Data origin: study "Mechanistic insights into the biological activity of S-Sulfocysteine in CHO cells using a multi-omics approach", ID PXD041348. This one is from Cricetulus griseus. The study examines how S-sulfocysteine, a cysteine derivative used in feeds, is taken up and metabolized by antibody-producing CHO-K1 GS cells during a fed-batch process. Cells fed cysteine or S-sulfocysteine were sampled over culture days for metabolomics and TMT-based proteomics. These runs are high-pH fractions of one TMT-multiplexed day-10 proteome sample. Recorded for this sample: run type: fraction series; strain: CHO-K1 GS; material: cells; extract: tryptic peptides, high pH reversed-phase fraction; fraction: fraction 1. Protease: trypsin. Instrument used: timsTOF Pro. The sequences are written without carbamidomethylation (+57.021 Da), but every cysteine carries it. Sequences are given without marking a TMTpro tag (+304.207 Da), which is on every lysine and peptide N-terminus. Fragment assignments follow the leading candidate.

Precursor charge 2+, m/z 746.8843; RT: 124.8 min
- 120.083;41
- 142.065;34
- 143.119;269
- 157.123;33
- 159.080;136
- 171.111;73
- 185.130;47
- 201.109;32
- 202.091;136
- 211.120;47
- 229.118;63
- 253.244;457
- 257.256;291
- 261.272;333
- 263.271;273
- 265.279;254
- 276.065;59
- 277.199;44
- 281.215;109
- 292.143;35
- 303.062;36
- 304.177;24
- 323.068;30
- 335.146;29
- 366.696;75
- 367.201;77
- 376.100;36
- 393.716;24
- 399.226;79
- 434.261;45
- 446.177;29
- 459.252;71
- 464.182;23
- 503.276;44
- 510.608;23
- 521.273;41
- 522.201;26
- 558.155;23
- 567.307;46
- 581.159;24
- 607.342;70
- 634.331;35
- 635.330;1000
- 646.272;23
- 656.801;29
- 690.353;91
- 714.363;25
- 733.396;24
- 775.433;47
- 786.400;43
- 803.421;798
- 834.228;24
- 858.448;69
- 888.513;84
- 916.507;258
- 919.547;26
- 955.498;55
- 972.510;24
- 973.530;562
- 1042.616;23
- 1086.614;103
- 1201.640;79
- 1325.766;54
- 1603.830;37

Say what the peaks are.
690.353 = y6 | 858.448 = y8 +PA | 434.261 = b1 +E | 635.330 = b3 +SN | 803.421 = b5 +PA | 916.507 = b6 +L | 973.530 = b7 +G | 1086.614 = b8 +I | 1201.640 = b9 +D | 503.276 = b2-H2O | 714.363 = b4-H2O | 786.400 = b5-NH3 | 607.342 = a3 | 775.433 = a5 | 888.513 = a6 | 185.130 = int AL | 229.118 = int ID | 276.065 = int DC | 399.226 = int LGID

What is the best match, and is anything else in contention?
ESNPALGIDCL (prob. 99%)

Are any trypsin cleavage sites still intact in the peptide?
No site was missed.

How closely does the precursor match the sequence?
The m/z should be 746.8855 in theory, so the error is -1.6 ppm.

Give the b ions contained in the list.
b1, b3, b5, b6, b7, b8 and b9.

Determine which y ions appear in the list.
y6 and y8.